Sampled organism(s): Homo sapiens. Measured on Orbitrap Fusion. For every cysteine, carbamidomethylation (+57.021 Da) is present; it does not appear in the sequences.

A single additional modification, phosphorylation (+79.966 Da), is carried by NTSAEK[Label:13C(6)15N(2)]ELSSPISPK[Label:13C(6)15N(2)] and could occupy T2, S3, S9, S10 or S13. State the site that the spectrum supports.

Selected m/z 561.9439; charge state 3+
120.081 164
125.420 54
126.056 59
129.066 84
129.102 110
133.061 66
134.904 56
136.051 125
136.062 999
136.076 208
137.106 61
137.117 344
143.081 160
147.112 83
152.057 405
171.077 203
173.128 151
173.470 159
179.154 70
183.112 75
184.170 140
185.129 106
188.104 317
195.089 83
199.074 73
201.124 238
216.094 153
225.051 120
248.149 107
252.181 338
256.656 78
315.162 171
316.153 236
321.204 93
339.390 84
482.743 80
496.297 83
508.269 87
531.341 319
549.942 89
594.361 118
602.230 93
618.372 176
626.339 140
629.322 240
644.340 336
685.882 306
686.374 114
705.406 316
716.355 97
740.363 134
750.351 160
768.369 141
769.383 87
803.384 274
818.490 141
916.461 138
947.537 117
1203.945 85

The ion evidence from y5^2+ at 315.162 and y5 at 629.322 matches a modified S13 and not a modification on S10. Compatible with y5^2+ at 315.162 and y5 at 629.322: S13. Not compatible: S9. The fragment evidence, y5^2+ at 315.162, y5 at 629.322 and y7 at 803.384, agrees with S13 but not with S3. The position is S13, as in NTSAEK[Label:13C(6)15N(2)]ELSSPIS[Phospho]PK[Label:13C(6)15N(2)].

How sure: 0.99
Peak identities:
| m/z | ion |
|---|---|
| 137.117 | y1-18 |
| 188.104 | a2 |
| 199.074 | b2-17 |
| 216.094 | b2 |
| 252.181 | y2 |
| 315.162 | y5^2+ |
| 321.204 | y3-98 |
| 531.341 | y5-98 |
| 618.372 | y6-98 |
| 629.322 | y5 |
| 685.882 | y13-98^2+ |
| 686.374 | y13-98^2+ 13C |
| 705.406 | y7-98 |
| 716.355 | y6 |
| 740.363 | a7 |
| 750.351 | b7-18 |
| 768.369 | b7 |
| 769.383 | b7 13C |
| 803.384 | y7 |
| 818.490 | y8-98 |
| 916.461 | y8 |
| 947.537 | y9-98 |